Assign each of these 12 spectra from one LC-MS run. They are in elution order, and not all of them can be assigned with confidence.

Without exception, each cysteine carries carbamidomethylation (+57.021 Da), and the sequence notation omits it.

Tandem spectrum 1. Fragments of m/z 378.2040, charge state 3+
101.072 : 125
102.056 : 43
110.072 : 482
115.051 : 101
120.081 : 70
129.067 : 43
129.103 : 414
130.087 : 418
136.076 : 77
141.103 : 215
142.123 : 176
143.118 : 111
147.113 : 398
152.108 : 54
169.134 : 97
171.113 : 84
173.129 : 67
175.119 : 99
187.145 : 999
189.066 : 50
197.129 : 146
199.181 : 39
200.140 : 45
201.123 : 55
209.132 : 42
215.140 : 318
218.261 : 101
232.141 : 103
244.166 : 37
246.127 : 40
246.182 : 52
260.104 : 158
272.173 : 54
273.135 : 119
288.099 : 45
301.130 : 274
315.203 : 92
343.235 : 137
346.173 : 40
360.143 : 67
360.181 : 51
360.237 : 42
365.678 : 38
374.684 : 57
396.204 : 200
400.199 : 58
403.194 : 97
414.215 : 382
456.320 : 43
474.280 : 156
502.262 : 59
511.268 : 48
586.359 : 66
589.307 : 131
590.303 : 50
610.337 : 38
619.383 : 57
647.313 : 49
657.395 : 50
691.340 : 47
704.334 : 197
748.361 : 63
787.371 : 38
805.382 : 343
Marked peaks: 175.12 y1; 209.13 y2^2; 691.34 y4; 346.17 y4^2; 748.36 y5; 374.68 y5^2; 129.10 b2^2; 101.07 immonium Q
Peptide call: KKQGCNK[GG]R, low, 60%
Neutral mass: 1131.590 Da

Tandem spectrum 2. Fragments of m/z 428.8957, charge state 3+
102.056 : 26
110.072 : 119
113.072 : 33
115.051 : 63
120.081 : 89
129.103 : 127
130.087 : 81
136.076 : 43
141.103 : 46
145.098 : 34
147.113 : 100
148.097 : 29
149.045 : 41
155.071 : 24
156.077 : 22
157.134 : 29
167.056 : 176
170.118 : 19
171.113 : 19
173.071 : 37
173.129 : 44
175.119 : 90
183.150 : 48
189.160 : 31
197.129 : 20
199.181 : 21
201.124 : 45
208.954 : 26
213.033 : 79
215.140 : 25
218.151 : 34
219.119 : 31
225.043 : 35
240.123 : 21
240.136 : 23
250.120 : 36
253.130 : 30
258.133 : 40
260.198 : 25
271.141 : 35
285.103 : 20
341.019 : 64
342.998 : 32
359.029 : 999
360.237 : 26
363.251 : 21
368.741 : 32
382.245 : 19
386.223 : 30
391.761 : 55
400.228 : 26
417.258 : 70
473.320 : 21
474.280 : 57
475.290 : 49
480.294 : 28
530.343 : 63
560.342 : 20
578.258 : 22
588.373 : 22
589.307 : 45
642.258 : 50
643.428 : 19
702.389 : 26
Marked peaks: 175.12 y1; 417.26 y2; 530.34 y3; 643.43 y4; 285.10 b2; 642.26 b5; 400.23 y2-NH3; 578.26 b5-CH4SO; 102.06 immonium E; 110.07 immonium H
Peptide call: HM[Oxidation]EIDIIK[GG]R, fairly high, 90%
Protein's organism: Homo sapiens
Neutral mass: 1283.665 Da

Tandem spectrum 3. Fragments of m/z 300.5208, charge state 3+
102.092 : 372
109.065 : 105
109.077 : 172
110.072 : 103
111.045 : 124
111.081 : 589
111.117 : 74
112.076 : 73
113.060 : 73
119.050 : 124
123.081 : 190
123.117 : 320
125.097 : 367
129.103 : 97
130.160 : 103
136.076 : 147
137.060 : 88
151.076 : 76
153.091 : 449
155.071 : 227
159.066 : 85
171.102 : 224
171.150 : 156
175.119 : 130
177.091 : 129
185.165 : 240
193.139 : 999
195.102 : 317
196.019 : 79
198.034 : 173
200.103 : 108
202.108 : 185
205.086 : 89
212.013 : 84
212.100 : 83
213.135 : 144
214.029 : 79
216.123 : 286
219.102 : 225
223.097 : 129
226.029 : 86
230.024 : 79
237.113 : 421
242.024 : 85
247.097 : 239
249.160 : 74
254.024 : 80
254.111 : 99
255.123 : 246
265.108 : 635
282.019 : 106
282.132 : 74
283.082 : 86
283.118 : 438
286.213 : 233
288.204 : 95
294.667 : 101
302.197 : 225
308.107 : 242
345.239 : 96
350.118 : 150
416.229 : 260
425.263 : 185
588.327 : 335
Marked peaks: 175.12 y1; 288.20 y2; 425.26 y3; 213.14 y3^2; 588.33 y4; 294.67 y4^2; 171.15 a2; 110.07 immonium H; 136.08 immonium Y
Peptide call: VVIYHLR, fairly high, 90%
Protein's organism: Homo sapiens
Neutral mass: 898.541 Da

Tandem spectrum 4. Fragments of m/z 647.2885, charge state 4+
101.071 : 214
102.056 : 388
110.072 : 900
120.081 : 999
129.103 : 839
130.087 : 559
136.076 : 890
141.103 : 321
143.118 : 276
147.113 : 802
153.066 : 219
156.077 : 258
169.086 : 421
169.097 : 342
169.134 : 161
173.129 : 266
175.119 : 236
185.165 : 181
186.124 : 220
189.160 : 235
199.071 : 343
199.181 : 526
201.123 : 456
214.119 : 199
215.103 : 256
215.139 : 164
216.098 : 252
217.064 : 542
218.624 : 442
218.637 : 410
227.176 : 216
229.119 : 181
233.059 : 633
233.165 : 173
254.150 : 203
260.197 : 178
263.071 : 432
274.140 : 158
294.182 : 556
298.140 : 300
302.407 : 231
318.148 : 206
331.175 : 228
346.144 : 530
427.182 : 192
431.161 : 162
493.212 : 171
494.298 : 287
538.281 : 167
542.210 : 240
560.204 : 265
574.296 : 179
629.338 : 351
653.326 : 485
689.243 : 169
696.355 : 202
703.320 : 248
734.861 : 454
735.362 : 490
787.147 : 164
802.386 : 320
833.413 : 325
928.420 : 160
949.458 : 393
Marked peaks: 147.11 y1; 294.18 y2; 494.30 y4; 696.36 y6; 833.41 y7; 538.28 y8^2; 653.33 y10^2; 734.86 y11^2; 949.46 y15^2; 263.07 b2; 431.16 b4; 560.20 b5; 689.24 b6; 129.10 y1-H2O; 130.09 y1-NH3; 199.07 b2-CH4SO; 298.14 internal-PAE; 427.18 internal-PAEE; 542.21 internal-PAEED; 102.06 immonium E; 110.07 immonium H; 120.08 immonium F; 136.08 immonium Y; 735.36 y11^2 isotope
Peptide call: M[Oxidation]DPAEEDTNVYTEK[GG]HSDSLFK, high, 99%
Protein's organism: Homo sapiens
Neutral mass: 2585.125 Da

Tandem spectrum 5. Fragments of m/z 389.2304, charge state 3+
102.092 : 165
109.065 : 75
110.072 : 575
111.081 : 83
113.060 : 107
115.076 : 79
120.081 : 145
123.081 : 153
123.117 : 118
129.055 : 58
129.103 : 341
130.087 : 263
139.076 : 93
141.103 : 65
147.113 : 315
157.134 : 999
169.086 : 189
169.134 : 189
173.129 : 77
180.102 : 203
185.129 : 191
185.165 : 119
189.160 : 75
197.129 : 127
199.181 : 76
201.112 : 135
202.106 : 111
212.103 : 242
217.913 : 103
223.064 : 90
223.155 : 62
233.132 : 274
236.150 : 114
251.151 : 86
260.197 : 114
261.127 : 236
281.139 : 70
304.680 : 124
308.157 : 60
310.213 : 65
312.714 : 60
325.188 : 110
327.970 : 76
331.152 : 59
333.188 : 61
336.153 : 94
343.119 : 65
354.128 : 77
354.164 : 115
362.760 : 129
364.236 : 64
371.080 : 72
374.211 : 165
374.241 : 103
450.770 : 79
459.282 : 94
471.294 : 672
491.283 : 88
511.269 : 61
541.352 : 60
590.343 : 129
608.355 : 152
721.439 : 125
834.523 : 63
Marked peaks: 147.11 y1; 260.20 y2; 374.24 y3; 471.29 y4; 236.15 y4^2; 608.36 y5; 304.68 y5^2; 721.44 y6; 834.52 y7; 491.28 y8^2; 185.13 b2; 129.10 y1-H2O; 130.09 y1-NH3; 459.28 y8-CH4SO^2; 157.13 a2; 212.10 internal-PN; 223.16 internal-LH-CO; 233.13 internal-LM[Oxidation]-CO; 251.15 internal-LH; 261.13 internal-LM[Oxidation]; 325.19 internal-PNI; 364.24 internal-LLH; 374.21 internal-LM[Oxidation]L; 511.27 internal-M[Oxidation]LLH; 110.07 immonium H
Peptide call: ALM[Oxidation]LLHPNIK, high, 99%
Protein's organism: Homo sapiens
Neutral mass: 1164.669 Da

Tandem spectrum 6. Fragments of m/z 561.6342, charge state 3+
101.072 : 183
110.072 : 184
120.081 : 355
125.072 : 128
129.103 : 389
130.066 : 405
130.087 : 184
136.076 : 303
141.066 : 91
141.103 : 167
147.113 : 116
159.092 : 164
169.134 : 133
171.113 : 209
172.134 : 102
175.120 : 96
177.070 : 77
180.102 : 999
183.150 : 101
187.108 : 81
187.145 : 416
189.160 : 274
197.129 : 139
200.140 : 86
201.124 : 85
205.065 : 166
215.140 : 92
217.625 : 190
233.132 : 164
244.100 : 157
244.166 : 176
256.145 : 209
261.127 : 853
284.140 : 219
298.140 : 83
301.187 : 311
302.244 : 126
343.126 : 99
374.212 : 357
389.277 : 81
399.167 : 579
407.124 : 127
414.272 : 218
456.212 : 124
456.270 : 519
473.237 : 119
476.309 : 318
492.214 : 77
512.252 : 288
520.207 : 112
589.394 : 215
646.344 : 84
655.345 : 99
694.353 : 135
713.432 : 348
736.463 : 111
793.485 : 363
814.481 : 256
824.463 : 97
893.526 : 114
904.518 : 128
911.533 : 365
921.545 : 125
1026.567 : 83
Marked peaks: 147.11 y1; 244.17 y2; 301.19 y3; 414.27 y4; 713.43 y6; 814.48 y7; 911.53 y8; 456.27 y8^2; 1026.57 y9; 655.35 y11^2; 261.13 b2; 374.21 b3; 129.10 y1-H2O; 130.09 y1-NH3; 893.53 y8-H2O; 646.34 y11-H2O^2; 197.13 b2-CH4SO; 233.13 a2; 399.17 internal-PWD; 512.25 internal-LPWD; 159.09 immonium W
Peptide call: IM[Oxidation]LPWDPTGK[GG]IGPK, high, 99%
Protein's organism: Homo sapiens
Neutral mass: 1681.881 Da

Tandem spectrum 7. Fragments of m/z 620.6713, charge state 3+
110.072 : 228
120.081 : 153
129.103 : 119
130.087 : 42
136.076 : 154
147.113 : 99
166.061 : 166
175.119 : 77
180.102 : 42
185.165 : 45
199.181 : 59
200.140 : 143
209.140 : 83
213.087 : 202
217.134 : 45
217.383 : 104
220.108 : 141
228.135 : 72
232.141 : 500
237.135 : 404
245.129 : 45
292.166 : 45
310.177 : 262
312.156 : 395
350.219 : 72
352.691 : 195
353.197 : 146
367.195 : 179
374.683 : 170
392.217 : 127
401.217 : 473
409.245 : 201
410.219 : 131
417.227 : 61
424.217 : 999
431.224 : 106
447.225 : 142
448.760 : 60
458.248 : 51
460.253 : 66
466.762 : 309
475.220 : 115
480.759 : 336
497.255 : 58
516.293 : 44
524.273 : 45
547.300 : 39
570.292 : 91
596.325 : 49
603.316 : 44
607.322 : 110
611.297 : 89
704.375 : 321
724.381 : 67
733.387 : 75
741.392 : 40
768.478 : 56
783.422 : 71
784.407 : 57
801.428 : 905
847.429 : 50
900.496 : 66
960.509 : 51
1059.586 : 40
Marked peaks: 175.12 y1; 232.14 y2; 460.25 y4; 607.32 y5; 704.38 y6; 352.69 y6^2; 801.43 y7; 401.22 y7^2; 900.50 y8; 237.14 b2; 350.22 b3; 497.26 b4; 596.33 b5; 733.39 b6; 367.20 b6^2; 847.43 b7; 424.22 b7^2; 960.51 b8; 480.76 b8^2; 1059.59 b9; 783.42 y7-H2O; 784.41 y7-NH3; 209.14 a2; 200.14 internal-NL-CO; 217.13 internal-PF-CO; 228.14 internal-NL; 245.13 internal-PF; 570.29 internal-PPFLD; 110.07 immonium H; 120.08 immonium F
Peptide call: VHLM[Oxidation]VHNLVPPFLDGR, high, 99%
Protein's organism: Homo sapiens
Neutral mass: 1858.992 Da

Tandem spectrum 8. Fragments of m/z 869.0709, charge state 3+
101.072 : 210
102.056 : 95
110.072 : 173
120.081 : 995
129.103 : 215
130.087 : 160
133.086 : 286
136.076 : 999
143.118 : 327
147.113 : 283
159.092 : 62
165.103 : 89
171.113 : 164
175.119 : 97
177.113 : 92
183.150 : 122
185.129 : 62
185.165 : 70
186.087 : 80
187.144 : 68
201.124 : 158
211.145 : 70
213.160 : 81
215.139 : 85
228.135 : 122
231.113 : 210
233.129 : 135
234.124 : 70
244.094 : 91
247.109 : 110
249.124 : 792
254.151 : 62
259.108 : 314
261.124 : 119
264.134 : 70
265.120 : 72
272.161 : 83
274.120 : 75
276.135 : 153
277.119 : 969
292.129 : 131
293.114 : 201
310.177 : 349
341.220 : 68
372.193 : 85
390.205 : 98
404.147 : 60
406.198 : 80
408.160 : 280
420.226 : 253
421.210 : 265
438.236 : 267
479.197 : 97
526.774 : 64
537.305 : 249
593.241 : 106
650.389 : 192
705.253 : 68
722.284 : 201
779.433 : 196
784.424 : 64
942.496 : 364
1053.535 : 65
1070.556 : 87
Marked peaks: 147.11 y1; 310.18 y2; 438.24 y3; 537.31 y4; 650.39 y5; 779.43 y6; 942.50 y7; 1070.56 y8; 277.12 b2; 390.21 b3; 129.10 y1-H2O; 130.09 y1-NH3; 420.23 y3-H2O; 421.21 y3-NH3; 1053.54 y8-NH3; 526.77 y8-H2O^2; 259.11 b2-H2O; 372.19 b3-H2O; 102.06 a1; 249.12 a2; 183.15 internal-IP-CO; 185.17 internal-LV-CO; 186.09 internal-AN; 211.15 internal-IP; 213.16 internal-LV; 228.14 internal-VQ; 233.13 internal-PY-CO; 244.09 internal-NE; 261.12 internal-PY; 264.13 internal-QY-CO; 265.12 internal-EY-CO; 276.14 internal-FQ; 292.13 internal-QY; 293.11 internal-EY; 341.22 internal-LVQ; 406.20 internal-YEL; 408.16 internal-PYM[Oxidation]; 479.20 internal-PYM[Oxidation]A; 593.24 internal-PYM[Oxidation]AN; 722.28 internal-PYM[Oxidation]ANE; 101.07 immonium Q; 120.08 immonium F; 136.08 immonium Y
Peptide call: EFIPYM[Oxidation]ANEYNFQYELVQYK, high, 99%
Protein's organism: Homo sapiens
Neutral mass: 2604.191 Da

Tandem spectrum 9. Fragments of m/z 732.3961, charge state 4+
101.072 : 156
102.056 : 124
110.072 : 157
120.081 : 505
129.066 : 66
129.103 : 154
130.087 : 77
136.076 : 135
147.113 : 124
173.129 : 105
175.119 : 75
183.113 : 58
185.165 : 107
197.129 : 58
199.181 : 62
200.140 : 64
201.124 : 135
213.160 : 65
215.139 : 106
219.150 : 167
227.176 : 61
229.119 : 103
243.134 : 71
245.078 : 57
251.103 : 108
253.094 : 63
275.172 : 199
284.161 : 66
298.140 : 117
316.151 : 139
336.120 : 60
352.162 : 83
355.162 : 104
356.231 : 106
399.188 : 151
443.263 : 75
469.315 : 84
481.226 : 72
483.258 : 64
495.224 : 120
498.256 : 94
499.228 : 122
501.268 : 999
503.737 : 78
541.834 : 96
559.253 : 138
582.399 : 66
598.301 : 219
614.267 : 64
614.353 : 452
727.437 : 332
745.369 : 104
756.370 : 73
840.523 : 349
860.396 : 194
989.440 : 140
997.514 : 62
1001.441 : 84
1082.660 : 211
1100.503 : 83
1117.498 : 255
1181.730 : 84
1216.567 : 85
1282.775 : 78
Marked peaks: 147.11 y1; 275.17 y3; 501.27 y5; 614.35 y6; 727.44 y7; 840.52 y8; 1082.66 y9; 541.83 y9^2; 1181.73 y10; 1282.78 y11; 499.23 b4; 598.30 b5; 745.37 b6; 860.40 b7; 989.44 b8; 495.22 b8^2; 1117.50 b9; 559.25 b9^2; 1216.57 b10; 129.10 y1-H2O; 130.09 y1-NH3; 200.14 y2-H2O; 201.12 y2-NH3; 483.26 y5-H2O; 481.23 b4-H2O; 219.15 a2; 129.07 internal-GA; 185.17 internal-VI-CO; 197.13 internal-LT-H2O; 199.18 internal-II-CO; 213.16 internal-VI; 215.14 internal-LT; 227.18 internal-II; 229.12 internal-ID; 245.08 internal-DE; 253.09 internal-DH; 298.14 internal-IDS-H2O; 316.15 internal-IDS; 352.16 internal-VDH; 355.16 internal-PEGA; 356.23 internal-K[GG]I; 443.26 internal-TVK[GG]; 469.32 internal-K[GG]II; 582.40 internal-K[GG]IIL; 101.07 immonium Q; 102.06 immonium E; 110.07 immonium H; 120.08 immonium F
Peptide call: FVDHVFDEQVIDSLTVK[GG]IILPEGAK, high, 99%
Protein's organism: Homo sapiens
Neutral mass: 2925.555 Da

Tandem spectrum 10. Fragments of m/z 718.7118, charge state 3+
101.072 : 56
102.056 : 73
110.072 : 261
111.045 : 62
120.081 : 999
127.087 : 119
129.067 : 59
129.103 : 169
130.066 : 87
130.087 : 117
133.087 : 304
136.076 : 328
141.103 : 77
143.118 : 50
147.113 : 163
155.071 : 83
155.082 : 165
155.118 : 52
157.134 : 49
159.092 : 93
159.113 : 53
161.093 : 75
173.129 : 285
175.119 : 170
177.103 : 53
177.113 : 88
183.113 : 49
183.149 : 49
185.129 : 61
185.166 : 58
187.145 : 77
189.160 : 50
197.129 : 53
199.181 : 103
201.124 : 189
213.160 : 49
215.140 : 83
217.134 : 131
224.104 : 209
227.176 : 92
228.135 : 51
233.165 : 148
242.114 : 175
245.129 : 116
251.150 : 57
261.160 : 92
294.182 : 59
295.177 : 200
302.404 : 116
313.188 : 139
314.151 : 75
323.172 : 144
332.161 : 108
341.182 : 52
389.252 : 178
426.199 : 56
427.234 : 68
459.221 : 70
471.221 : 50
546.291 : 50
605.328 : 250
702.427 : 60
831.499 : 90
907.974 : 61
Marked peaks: 147.11 y1; 389.25 y2; 605.33 y4; 831.50 y6; 155.08 b2; 242.11 b3; 341.18 b4; 129.10 y1-H2O; 130.09 y1-NH3; 224.10 b3-H2O; 323.17 b4-H2O; 127.09 a2; 313.19 a4; 314.15 internal-PFS-H2O; 332.16 internal-PFS; 459.22 internal-SEK[GG]; 102.06 immonium E; 120.08 immonium F
Peptide call: GPSVPFSIFDEFLLSEK[GG]K, fairly high, 90%
Protein's organism: Homo sapiens
Neutral mass: 2153.114 Da

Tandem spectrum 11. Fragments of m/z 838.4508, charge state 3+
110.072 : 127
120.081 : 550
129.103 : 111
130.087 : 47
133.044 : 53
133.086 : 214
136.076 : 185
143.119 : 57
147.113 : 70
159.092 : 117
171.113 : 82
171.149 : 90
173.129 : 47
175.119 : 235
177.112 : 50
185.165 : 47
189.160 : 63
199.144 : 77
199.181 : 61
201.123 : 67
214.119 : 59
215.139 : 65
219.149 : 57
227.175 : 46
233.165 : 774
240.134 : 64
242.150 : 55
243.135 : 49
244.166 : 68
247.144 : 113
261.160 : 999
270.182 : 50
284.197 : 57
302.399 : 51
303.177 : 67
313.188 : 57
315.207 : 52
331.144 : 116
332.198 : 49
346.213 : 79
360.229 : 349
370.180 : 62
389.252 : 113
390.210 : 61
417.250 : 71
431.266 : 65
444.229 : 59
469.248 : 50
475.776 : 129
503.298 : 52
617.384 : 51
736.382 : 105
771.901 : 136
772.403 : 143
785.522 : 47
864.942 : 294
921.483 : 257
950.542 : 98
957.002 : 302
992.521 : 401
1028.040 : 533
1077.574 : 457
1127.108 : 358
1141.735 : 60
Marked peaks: 175.12 y1; 389.25 y3; 950.54 y7; 475.78 y7^2; 736.38 y12^2; 771.90 y13^2; 864.94 y14^2; 921.48 y15^2; 957.00 y16^2; 992.52 y17^2; 1028.04 y18^2; 1077.57 y19^2; 1127.11 y20^2; 261.16 b2; 360.23 b3; 233.17 a2; 143.12 internal-VA-CO; 171.11 internal-VA; 171.15 internal-VV-CO; 199.14 internal-VV; 214.12 internal-AAA; 215.14 internal-LT; 219.15 internal-FV-CO; 242.15 internal-VAA; 243.14 internal-EL; 247.14 internal-FV; 270.18 internal-VVA; 313.19 internal-VAAA; 346.21 internal-FVV; 417.25 internal-FVVA; 120.08 immonium F; 136.08 immonium Y; 159.09 immonium W; 772.40 y13^2 isotope
Peptide call: IFVVAAALWAGYSVDRLYELTR, fairly high, 90%
Protein's organism: Homo sapiens
Neutral mass: 2512.331 Da

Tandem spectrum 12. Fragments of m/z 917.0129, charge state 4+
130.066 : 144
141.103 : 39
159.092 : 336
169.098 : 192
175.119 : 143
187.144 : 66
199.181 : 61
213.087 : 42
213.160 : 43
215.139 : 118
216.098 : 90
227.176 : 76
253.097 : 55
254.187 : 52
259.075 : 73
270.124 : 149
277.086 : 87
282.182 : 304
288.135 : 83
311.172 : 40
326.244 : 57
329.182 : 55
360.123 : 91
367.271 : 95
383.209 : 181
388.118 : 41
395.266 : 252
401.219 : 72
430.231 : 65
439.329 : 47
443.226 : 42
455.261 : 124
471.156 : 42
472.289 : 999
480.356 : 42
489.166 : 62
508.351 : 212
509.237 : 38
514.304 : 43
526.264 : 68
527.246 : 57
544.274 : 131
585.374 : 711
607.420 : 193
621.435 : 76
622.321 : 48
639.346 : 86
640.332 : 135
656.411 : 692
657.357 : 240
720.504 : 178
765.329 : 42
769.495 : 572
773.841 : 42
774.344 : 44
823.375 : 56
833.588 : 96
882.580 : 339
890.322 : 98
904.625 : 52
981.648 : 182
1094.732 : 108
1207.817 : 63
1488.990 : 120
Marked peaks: 175.12 y1; 472.29 y4; 585.37 y5; 656.41 y6; 769.50 y7; 882.58 y8; 981.65 y9; 1094.73 y10; 1207.82 y11; 1488.99 y14; 215.14 b2; 329.18 b3; 430.23 b4; 544.27 b5; 657.36 b6; 455.26 y4-NH3; 311.17 b3-H2O; 526.26 b5-H2O; 527.25 b5-NH3; 639.35 b6-H2O; 640.33 b6-NH3; 187.14 a2; 141.10 internal-PA-CO; 169.10 internal-PA; 199.18 internal-IL-CO; 213.16 internal-LV; 216.10 internal-TN; 227.18 internal-IL; 259.08 internal-EM[Oxidation]-H2O; 270.12 internal-WT-H2O; 277.09 internal-EM[Oxidation]; 282.18 internal-LPA; 288.14 internal-WT; 326.24 internal-ILV; 383.21 internal-WTI-H2O; 395.27 internal-ILPA; 401.22 internal-WTI; 439.33 internal-IILV; 443.23 internal-NTNI; 508.35 internal-PAIIL; 514.30 internal-WTIL; 607.42 internal-PAIILV; 159.09 immonium W
Peptide call: LTNTNISDAQEM[Oxidation]ETVWTILPAIILVLIALPSLR, fairly high, 90%
Protein's organism: Homo sapiens
Neutral mass: 3664.022 Da

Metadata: The sample was obtained from Homo sapiens. Recorded for this sample: strain: U2OS; material: cells; treatment: MG132 (proteasome inhibitor); dose: 10 µM; time: 4 h; medium: DMEM with 10% fetal bovine serum; extract: diGly (K-ε-GG) antibody enrichment; fraction: pool P1. The enzyme used for digestion was trypsin. Measured on Q Exactive (HCD).